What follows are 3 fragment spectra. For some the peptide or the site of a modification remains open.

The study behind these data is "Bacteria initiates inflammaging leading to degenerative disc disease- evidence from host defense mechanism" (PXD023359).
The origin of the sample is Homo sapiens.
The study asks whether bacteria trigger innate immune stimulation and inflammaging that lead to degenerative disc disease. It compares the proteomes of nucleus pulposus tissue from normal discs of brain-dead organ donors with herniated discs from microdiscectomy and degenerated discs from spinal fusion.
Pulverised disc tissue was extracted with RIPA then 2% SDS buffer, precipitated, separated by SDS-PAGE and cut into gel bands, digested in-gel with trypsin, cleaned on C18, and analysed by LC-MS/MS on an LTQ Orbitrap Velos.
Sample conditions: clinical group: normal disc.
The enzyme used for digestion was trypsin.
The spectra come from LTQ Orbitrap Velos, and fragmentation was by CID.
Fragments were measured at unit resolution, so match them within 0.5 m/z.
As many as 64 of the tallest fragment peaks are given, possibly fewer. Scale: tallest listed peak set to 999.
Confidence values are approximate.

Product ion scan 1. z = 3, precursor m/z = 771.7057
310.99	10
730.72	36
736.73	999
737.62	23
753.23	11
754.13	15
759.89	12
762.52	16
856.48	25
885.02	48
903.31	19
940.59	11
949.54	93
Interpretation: FYEGPELVADSNVVLDTTMRG [outside chance]
Ions assigned: none made

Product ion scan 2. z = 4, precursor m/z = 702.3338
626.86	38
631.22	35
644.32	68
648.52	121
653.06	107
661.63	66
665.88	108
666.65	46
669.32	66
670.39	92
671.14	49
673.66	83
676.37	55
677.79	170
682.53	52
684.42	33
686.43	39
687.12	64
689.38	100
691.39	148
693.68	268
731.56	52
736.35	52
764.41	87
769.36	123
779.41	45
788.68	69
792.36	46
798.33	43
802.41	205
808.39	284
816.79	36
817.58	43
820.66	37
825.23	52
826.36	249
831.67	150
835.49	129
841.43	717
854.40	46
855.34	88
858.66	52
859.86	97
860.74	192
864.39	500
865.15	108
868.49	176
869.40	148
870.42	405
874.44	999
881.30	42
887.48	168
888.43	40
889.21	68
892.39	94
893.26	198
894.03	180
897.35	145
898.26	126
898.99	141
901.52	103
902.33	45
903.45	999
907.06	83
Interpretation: no peptide assigned

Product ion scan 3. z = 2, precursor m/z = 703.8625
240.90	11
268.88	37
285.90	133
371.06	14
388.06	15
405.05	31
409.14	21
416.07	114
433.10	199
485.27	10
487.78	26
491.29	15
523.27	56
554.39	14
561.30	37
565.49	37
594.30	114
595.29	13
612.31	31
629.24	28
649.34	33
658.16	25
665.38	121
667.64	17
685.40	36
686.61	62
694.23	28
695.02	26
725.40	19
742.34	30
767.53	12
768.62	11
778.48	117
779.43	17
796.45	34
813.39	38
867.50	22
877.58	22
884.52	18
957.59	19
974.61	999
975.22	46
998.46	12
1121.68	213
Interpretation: [+57.0215]-NNFPVLAANSFR [uncertain]
Ions assigned: b2 = 285.90, a3 = 405.05, y3 = 409.14, b3-NH3 = 416.07, b3 = 433.10, y9++ = 487.78, y4 = 523.27, y10++ = 561.30, y5 = 594.30, y5 13C = 595.29, b5-NH3 = 612.31, b5 = 629.24, y6 = 665.38, b6 = 742.34, y7 = 778.48, y7 13C = 779.43, b7-NH3 = 796.45, b7 = 813.39, b8-NH3 = 867.50, y8 = 877.58, y9 = 974.61, b9 = 998.46, y10 = 1121.68